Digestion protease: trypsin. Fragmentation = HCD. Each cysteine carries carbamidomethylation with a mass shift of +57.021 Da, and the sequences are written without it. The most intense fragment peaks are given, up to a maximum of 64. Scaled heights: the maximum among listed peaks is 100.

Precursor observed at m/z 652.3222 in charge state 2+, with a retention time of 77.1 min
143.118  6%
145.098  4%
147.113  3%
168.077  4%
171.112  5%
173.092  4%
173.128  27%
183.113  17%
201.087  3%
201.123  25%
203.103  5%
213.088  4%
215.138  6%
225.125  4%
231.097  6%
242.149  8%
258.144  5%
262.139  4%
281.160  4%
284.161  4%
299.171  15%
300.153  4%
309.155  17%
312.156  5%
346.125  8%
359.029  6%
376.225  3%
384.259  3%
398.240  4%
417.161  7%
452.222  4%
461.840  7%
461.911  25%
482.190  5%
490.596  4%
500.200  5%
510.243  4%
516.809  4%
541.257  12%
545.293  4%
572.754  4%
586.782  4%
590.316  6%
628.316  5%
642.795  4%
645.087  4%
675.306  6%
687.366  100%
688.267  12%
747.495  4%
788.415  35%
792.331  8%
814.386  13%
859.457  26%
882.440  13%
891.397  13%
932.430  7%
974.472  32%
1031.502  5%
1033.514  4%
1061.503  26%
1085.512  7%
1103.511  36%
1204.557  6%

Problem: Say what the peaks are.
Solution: [(147.113, "y1 +K"), (262.139, "y2 +D"), (590.316, "y6"), (687.366, "y7 +P"), (788.415, "y8 +T"), (859.457, "y9 +A"), (974.472, "y10 +D"), (1103.511, "y11 +Q(deam)"), (1204.557, "y12 +T"), (201.123, "b2 +VT"), (1085.512, "y11-H2O"), (183.113, "b2-H2O"), (312.156, "b3-H2O"), (173.128, "a2"), (145.098, "internal AT-CO"), (173.092, "internal AT"), (203.103, "internal TQ(deam)-CO"), (213.088, "internal TQ(deam)-H2O"), (231.097, "internal TQ(deam)"), (300.153, "internal ALD"), (346.125, "internal TQ(deam)D"), (417.161, "internal TQ(deam)DA"), (541.257, "internal PGSALD")]

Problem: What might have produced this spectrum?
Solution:
1) VTQ(deam)DATPGSALDK (near certain)

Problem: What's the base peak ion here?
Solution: The identity of the m/z 687.366 peak is y7: the last 7 residues (PGSALDK), charge 1+.

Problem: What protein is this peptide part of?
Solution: Hydroxymethylglutaryl-CoA synthase, cytoplasmic (HMGCS1, Q01581), residues 388 to 400.